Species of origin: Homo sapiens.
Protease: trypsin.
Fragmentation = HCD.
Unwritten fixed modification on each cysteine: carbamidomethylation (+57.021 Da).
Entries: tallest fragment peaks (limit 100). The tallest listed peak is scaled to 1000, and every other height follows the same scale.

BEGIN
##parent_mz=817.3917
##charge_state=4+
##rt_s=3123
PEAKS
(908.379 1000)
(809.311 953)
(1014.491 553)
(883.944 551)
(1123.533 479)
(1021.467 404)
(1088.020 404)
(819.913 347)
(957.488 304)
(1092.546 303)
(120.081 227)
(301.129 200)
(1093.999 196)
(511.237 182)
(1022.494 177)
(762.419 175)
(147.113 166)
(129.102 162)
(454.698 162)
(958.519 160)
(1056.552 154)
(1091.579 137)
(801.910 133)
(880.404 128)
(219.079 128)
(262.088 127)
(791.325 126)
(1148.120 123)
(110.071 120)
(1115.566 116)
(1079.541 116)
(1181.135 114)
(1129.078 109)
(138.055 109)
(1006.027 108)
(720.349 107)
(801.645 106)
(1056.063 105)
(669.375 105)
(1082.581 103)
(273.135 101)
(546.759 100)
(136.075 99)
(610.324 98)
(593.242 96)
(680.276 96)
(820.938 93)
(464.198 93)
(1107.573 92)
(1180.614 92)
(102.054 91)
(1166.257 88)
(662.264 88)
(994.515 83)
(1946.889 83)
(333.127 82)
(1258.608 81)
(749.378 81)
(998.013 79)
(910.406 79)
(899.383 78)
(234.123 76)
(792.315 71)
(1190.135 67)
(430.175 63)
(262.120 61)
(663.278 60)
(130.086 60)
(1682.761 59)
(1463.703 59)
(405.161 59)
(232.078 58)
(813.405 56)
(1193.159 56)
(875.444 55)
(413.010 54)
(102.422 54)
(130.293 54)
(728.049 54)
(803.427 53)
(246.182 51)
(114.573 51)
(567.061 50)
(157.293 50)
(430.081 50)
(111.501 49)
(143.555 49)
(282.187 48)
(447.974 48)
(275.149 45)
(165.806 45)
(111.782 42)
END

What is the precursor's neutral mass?
Neutral mass = 4 × (m/z − 1.00728) = 3265.538 Da.

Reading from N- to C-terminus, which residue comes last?
K = lysine.

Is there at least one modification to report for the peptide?
Yes, as follows: oxidation on M10.

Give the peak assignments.
147.113	y1
246.182	y2
610.324	y5
669.375	y12^2
819.913	y14^2
883.944	y15^2
957.488	y16^2
1014.491	y17^2
1088.020	y18^2
1123.533	y19^2
301.129	b2
464.198	b3
593.242	b4
680.276	b5
809.311	b6
405.161	b6^2
908.379	b7
454.698	b7^2
1021.467	b8
511.237	b8^2
546.759	b9^2
129.102	y1-18
130.086	y1-17
875.444	y15-17^2
662.264	b5-18
273.135	a2
219.079	int. AM[+15.9949]
234.123	int. NF-28
262.088	int. M[+15.9949]N
262.120	int. NF
333.127	int. AM[+15.9949]N
430.175	int. QDW
102.054	immonium E
110.071	immonium H
120.081	immonium F
136.075	immonium Y

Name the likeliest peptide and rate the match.
HYYESEVLAM[+15.9949]NFQDWATASRQINSYVK [good]

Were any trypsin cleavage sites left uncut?
1, C-terminal to R20.

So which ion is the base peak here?
m/z 908.379 is assigned as b7, that is, the first 7 residues (HYYESEV), charge 1+.

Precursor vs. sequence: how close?
Referenced to the computed m/z of 817.3857, the error is +7.3 ppm.

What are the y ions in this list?
y1, y2, y5, y12, y14, y15, y16, y17, y18 and y19.